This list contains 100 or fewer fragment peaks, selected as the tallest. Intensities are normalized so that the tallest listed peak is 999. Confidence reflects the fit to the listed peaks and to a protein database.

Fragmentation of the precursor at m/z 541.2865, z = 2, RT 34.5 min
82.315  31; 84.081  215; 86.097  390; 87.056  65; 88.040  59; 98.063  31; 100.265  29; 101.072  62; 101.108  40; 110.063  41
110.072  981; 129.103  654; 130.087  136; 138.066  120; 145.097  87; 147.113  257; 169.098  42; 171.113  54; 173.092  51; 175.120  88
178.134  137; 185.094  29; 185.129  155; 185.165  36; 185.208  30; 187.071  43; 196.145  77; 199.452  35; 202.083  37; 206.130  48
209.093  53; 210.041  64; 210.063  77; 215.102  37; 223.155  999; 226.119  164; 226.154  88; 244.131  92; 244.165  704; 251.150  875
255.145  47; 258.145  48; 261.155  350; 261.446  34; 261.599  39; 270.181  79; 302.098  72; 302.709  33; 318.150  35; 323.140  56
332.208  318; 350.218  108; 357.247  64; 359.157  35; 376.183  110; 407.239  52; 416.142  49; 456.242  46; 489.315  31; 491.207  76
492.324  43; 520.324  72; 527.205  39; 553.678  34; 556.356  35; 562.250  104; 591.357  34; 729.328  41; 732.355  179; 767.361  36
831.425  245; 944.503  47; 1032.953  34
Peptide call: HLVGIADDNK
Match probability: 99%
Alternatives: none found
Molecular formula: C46H76N14O16
Precursor error: +1.9 ppm
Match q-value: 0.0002
Organism: Caenorhabditis elegans
Measured neutral mass: 1080.558 Da
Fragment assignments: 147.113 (y1), 261.155 (y2), 376.183 (y3), 491.207 (y4), 562.250 (y5), 732.355 (y7), 831.425 (y8), 944.503 (y9), 251.150 (b2), 350.218 (b3), 407.239 (b4), 520.324 (b5), 591.357 (b6), 129.103 (y1-H2O), 130.087 (y1-NH3), 244.131 (y2-NH3), 359.157 (y3-NH3), 332.208 (b3-H2O), 223.155 (a2), 171.113 (internal GI), 185.129 (internal IA), 187.071 (internal AD), 270.181 (internal LVG), 302.098 (internal ADD), 416.142 (internal ADDN), 84.081 (imm K-NH3), 86.097 (imm L/I), 87.056 (imm N), 88.040 (imm D), 101.108 (imm K), 110.072 (imm H)

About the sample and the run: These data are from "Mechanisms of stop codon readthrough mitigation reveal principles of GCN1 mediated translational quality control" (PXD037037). Species listed for the study: Caenorhabditis elegans and Homo sapiens. The digest was prepared with trypsin. Instrument: Q Exactive HF; fragmentation: HCD.